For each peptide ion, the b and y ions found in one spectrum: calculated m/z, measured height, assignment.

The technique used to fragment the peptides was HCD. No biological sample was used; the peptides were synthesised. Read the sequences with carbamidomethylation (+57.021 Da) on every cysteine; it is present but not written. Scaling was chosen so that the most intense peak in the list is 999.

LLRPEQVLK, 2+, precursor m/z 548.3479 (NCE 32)
  147.113/591 "y1"
  227.175/62 "b2"
  244.166/10 "y4++"
  260.197/416 "y2"
  359.265/65 "y3"
  369.219/474 "b6++"
  383.277/143 "b3"
  418.753/190 "b7++"
  435.264/19 "y7++"
  475.295/51 "b8++"
  487.324/40 "y4"
  491.806/22 "y8++"
  609.372/195 "b5"
  713.419/129 "y6"
  737.430/734 "b6"
  836.499/999 "b7"
  869.520/31 "y7"
  949.583/572 "b8"
  982.604/13 "y8"

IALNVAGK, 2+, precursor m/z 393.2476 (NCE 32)
  147.113/999 "y1"
  185.128/616 "b2"
  204.134/428 "y2"
  275.171/861 "y3"
  298.213/16 "b3"
  374.240/358 "y4"
  412.255/10 "b4"
  488.283/404 "y5"
  601.367/718 "y6"
  672.404/804 "y7"

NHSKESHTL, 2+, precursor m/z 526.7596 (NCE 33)
  132.102/274 "y1"
  233.150/316 "y2"
  252.109/999 "b2"
  339.141/71 "b3"
  410.688/191 "b7++"
  457.241/86 "y4"
  461.212/220 "b8++"
  469.738/96 "y8++"
  714.378/181 "y6"
  801.410/483 "y7"

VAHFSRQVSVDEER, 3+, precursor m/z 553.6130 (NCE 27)
  171.113/68 "b2"
  175.119/106 "y1"
  304.162/83 "y2"
  308.172/234 "b3"
  349.690/17 "b6++"
  413.720/94 "b7++"
  433.204/76 "y3"
  455.240/28 "b4"
  463.254/110 "b8++"
  506.770/76 "b9++"
  542.272/61 "b5"
  559.283/19 "y9++"
  602.799/291 "y10++"
  613.817/100 "b11++"
  647.299/77 "y5"
  676.334/999 "y11++"
  678.339/40 "b12++"
  734.332/164 "y6"
  742.860/24 "b13++"
  744.863/486 "y12++"
  780.382/110 "y13++"
  833.400/18 "y7"